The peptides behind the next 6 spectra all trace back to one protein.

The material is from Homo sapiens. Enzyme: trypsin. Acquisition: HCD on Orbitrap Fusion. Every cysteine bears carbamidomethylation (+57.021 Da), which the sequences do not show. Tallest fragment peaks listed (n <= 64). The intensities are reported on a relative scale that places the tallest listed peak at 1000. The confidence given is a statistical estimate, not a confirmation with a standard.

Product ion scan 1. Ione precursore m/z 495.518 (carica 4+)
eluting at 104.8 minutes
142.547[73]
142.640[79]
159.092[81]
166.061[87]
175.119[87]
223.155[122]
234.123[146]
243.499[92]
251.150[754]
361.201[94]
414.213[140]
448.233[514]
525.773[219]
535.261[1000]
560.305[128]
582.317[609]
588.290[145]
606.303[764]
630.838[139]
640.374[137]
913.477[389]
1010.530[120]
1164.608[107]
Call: LHYLLLHTDGPLASSWR
Confidence: high
What each peak is:
535.26 → y4
606.30 → y5
251.15 → b2
582.32 → b10^2
448.23 → y3
588.29 → y5-18
414.21 → b3
630.84 → b11^2
640.37 → b5
223.16 → a2
361.20 → y2
175.12 → y1
159.09 → immonium W

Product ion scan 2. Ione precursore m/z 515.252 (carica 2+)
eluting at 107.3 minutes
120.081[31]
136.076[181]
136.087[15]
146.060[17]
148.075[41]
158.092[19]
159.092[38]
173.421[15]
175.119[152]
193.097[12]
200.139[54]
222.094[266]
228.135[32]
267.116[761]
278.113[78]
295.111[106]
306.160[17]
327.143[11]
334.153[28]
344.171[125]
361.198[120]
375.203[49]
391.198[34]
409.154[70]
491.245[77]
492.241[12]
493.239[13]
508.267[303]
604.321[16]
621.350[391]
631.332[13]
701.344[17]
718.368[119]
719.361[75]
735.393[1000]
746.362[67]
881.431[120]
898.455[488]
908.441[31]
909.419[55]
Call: MYNLFWR
Confidence: high
What each peak is:
735.39 → y5
267.12 → a2
898.46 → y6
621.35 → y4
508.27 → y3
136.08 → immonium Y
175.12 → y1
344.17 → y2-17
361.20 → y2
881.43 → y6-17
718.37 → y5-17
295.11 → b2
278.11 → int YN
491.25 → y3-17
409.15 → b3
200.14 → int NL-28
375.20 → int NLF
159.09 → immonium W
391.20 → int YNL
228.14 → int NL
120.08 → immonium F
334.15 → int FW
158.09 → y1-17
306.16 → int FW-28
604.32 → y4-17

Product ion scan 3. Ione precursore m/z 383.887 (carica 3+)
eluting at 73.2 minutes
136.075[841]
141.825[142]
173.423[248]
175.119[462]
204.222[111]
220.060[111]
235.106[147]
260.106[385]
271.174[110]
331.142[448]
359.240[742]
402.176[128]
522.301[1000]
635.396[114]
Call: MQAALLYALR
Confidence: high
What each peak is:
522.30 → y4
136.08 → immonium Y
359.24 → y3
175.12 → y1
331.14 → b3
260.11 → b2
235.11 → int YA
402.18 → b4
635.40 → y5
271.17 → y2-17

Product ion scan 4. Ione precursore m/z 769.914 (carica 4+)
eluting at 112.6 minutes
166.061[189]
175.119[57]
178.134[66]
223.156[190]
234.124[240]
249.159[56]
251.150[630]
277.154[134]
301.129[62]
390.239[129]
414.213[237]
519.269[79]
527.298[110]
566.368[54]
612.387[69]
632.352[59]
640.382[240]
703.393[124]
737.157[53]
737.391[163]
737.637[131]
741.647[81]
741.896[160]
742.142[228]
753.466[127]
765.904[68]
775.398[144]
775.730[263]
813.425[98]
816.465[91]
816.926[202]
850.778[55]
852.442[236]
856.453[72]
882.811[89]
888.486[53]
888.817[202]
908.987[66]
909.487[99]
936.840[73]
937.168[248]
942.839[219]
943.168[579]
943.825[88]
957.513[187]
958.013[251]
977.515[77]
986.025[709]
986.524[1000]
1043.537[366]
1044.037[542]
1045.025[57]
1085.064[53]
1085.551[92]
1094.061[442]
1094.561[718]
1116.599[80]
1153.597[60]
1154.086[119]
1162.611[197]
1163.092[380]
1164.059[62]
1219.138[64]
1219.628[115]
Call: LHYLLLHTDGPLASSWRHYIAIMAAAR
Confidence: high
What each peak is:
986.52 → y18^2 13C
1094.56 → y20^2 13C
986.03 → y18^2
251.15 → b2
943.17 → y25^3 13C
1044.04 → y19^2 13C
1094.06 → y20^2
1043.54 → y19^2
775.73 → y21^3 13C
958.01 → y17^2 13C
640.38 → b5
414.21 → b3
852.44 → y15^2
742.14 → y26^4 13C2
942.84 → y25^3
816.93 → y14^2
223.16 → a2
957.51 → y17^2
741.90 → y26^4 13C
775.40 → y21^3
277.15 → int YL
390.24 → int YLL
753.47 → b6
703.39 → y7
1154.09 → y21-17^2
527.30 → b4
909.49 → y16^2 13C
1085.55 → y20-17^2
741.65 → y26^4
1116.60 → y10
519.27 → y5
977.52 → y18-17^2
612.39 → a5
908.99 → y16^2
1219.14 → y22^2
301.13 → int HY
1153.60 → y21-18^2
632.35 → y6
175.12 → y1
249.16 → int YL-28
850.78 → y23^3
1085.06 → y20-18^2
888.49 → y24^3

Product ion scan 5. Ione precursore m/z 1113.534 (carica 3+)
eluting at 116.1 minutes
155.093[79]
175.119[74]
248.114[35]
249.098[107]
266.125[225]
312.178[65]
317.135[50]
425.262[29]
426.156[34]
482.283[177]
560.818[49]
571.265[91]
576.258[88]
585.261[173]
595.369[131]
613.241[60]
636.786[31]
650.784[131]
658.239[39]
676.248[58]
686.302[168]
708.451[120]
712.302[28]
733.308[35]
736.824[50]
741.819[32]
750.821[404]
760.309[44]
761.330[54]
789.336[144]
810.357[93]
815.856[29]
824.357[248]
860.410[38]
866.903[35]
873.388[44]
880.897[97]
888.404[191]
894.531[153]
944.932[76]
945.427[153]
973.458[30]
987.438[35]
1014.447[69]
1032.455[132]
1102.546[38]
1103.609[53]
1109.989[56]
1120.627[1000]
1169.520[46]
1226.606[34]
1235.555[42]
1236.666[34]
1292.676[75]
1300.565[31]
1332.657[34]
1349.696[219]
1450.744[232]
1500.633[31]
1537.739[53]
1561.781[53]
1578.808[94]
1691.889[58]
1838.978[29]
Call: HQCSYLVGSHMAEFLQTGGDPEWLLGLHR
Confidence: high
What each peak is:
1120.63 → y9
750.82 → b13^2
824.36 → b14^2
1450.74 → y13
266.13 → b2
1349.70 → y12
888.40 → b7
482.28 → y4
585.26 → b10^2
686.30 → b12^2
945.43 → b8
894.53 → y7
789.34 → b6
1032.46 → b9
595.37 → y5
650.78 → b11^2
708.45 → y6
249.10 → b2-17
880.90 → b15^2
1578.81 → y14
576.26 → b10-18^2
944.93 → b16^2
1292.68 → y11
175.12 → y1
1014.45 → b9-18
312.18 → y2
676.25 → b5
1691.89 → y15
1109.99 → b20^2
1561.78 → y14-17
1103.61 → y9-17
560.82 → y9^2
1169.52 → b10
658.24 → b5-18
860.41 → a7
248.11 → b2-18
426.16 → b3
741.82 → b13-18^2
1300.57 → b11
1500.63 → b13
425.26 → y3

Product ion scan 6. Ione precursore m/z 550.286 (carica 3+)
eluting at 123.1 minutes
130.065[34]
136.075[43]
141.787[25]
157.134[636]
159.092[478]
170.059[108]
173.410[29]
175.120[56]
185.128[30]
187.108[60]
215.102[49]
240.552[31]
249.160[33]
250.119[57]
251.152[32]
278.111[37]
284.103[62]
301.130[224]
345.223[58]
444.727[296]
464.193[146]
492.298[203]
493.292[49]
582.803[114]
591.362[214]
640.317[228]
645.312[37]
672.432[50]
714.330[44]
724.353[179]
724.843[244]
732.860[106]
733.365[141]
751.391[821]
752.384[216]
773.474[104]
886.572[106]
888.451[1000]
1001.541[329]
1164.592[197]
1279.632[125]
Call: AIWNYIHCVFGIR
Confidence: high
What each peak is:
888.45 → y7
751.39 → y6
157.13 → a2
159.09 → immonium W
1001.54 → y8
444.73 → y7^2
301.13 → int WN
591.36 → y5
492.30 → y4
1164.59 → y9
724.35 → y11-17^2
464.19 → int WNY
733.37 → y11^2 13C
582.80 → y9^2
732.86 → y11^2
345.22 → y3
250.12 → int NY-28
175.12 → y1
136.08 → immonium Y
278.11 → int NY
251.15 → int IH
185.13 → b2

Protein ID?
Sestrin-2 (SESN2, P58004).

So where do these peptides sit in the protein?
LHYLLLHTDGPLASSWR (96-112), LHYLLLHTDGPLASSWRHYIAIMAAAR (96-122), HQCSYLVGSHMAEFLQTGGDPEWLLGLHR (123-151), AIWNYIHCVFGIR (392-404), MYNLFWR (439-445), MQAALLYALR (464-473).

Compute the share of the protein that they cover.
86 of 480 residues covered (18%).